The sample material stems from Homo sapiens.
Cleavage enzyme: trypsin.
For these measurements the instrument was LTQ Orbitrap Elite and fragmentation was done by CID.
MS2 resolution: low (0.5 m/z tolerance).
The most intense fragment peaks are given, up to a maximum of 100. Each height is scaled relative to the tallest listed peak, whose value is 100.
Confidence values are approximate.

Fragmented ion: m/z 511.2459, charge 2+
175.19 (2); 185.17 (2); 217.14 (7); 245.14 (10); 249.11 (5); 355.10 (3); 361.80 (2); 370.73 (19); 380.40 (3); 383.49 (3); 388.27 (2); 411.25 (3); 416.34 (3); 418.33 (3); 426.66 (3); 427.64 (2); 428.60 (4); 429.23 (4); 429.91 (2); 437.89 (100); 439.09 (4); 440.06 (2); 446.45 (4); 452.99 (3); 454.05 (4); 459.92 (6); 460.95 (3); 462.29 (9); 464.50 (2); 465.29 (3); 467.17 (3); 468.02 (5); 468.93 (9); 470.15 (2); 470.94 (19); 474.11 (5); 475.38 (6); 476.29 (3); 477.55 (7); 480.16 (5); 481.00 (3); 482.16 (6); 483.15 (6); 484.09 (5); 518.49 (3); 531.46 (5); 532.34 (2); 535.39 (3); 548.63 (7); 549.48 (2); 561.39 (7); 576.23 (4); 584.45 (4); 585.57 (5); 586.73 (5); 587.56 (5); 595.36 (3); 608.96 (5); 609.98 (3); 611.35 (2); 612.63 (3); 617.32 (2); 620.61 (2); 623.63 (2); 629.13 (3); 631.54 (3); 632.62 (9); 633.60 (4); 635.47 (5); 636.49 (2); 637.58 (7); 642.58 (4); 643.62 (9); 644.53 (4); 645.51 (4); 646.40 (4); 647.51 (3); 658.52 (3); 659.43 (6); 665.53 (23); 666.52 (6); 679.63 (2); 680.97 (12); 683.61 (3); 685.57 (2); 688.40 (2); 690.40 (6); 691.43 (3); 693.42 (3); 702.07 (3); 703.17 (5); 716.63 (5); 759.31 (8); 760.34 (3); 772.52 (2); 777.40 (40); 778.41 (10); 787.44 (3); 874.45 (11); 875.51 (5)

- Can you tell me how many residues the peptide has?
  9 residues in total.

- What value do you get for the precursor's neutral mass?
  Mass (neutral) 1020.477 Da, computed as (m/z − 1.00728) × 2.

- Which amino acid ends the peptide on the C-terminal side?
  K = lysine.

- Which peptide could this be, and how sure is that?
  FPSEDAVEK
P(correct): 99%

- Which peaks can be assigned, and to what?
  561.39 y5, 690.40 y6, 777.40 y7, 874.45 y8, 437.89 y8^2, 245.14 b2, 576.23 b5, 759.31 y7-18, 217.14 a2, 691.43 y6 13C, 778.41 y7 13C

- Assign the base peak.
  Assignment for m/z 437.89: y8^2, i.e. the last 8 residues (PSEDAVEK), charge 2+.

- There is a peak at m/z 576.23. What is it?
  The identity of the m/z 576.23 peak is b5: the first 5 residues (FPSED), charge 1+.

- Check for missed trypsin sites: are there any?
  The peptide contains none.

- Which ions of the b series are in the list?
  b2 and b5.